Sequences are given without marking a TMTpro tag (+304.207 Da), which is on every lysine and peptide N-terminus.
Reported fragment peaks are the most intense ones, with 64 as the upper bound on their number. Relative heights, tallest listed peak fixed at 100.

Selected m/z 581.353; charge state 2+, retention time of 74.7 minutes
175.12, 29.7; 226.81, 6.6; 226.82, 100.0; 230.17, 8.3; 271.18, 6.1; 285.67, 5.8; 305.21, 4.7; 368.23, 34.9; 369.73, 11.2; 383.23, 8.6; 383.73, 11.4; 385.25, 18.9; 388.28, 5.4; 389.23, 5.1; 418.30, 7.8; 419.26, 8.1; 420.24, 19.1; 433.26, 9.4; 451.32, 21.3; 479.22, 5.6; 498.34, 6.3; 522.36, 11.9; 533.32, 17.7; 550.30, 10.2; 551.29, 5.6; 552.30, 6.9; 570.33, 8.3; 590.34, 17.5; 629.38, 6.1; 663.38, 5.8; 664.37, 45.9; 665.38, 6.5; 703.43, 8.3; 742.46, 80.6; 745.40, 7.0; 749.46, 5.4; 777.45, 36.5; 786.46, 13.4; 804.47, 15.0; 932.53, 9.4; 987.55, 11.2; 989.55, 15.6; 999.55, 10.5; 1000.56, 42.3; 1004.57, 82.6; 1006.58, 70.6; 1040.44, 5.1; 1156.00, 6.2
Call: DIMLPLR
Certainty: 0.90
Runners-up: DLMIPLR (prob. 0.05)
Chemical formula: C46[13C]7H93N11[15N]2O13S
Neutral mass: 1160.691 Da
Peak labels for the first candidate: 175.12 -> y(1); 385.25 -> y(3); 498.34 -> y(4); 629.38 -> y(5); 742.46 -> y(6); 420.24 -> b(1); 533.32 -> b(2); 664.37 -> b(3); 777.45 -> b(4); 271.18 -> y(2)-NH3; 368.23 -> y(3)-NH3; 749.46 -> a(4); 305.21 -> whole tag

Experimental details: The biological source of the sample is Bdellovibrio bacteriovorus HD100. Recorded for this sample: strain: HD100 and K-12 MG1655; material: cell pellet; genotype: wild type; medium: Ca/HEPES buffer. enzyme=trypsin. Spectra from Orbitrap Fusion Lumos.